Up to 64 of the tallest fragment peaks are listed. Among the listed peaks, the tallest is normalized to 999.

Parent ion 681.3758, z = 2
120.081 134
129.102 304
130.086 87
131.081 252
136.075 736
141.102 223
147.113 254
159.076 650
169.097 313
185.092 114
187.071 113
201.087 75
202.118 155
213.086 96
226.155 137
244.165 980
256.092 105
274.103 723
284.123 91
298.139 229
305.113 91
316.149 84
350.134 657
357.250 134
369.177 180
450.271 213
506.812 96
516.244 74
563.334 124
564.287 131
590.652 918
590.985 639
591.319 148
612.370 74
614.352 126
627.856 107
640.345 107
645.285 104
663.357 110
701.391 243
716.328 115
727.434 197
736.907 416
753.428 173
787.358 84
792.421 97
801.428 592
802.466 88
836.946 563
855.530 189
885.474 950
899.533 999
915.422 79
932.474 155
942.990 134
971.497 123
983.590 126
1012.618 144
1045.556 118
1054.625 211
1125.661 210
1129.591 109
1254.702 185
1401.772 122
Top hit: DAYLPWKEVLK (highly likely)
Modified residues: none
Elemental formula: C66H100N14O17
Calculated monoisotopic mass: 1360.7391 Da
Error: -1.5 ppm
Explained intensity: 28%
Neutral mass: 1360.737 Da
Order taken from the database: D1-A2, P5-L10
Ions assigned: {"y1": 147.113, "y7": 899.533, "y7++": 450.271, "y8": 1012.618, "y8++": 506.812, "b2": 187.071, "b3": 350.134, "y1-H2O": 129.102, "y1-NH3": 130.086, "a2": 159.076, "internal PWKEV": 640.345, "internal PWKEVL": 753.428, "immonium Y": 136.075}
Likely also present: TGDPAEAFEAAQKLQELPK, 3+, precursor 681.68. Ions: y2 244.165, b3 274.103, y3 357.250, y5 614.352, y6 727.434, y7 855.530, y8 983.590, y9 1054.625, y10 1125.661, y11 1254.702, y12 1401.772

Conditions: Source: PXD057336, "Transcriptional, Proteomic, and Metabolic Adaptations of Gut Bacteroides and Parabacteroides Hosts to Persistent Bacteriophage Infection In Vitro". Digested with trypsin. Instrument and fragmentation method: Orbitrap Exploris 480, HCD.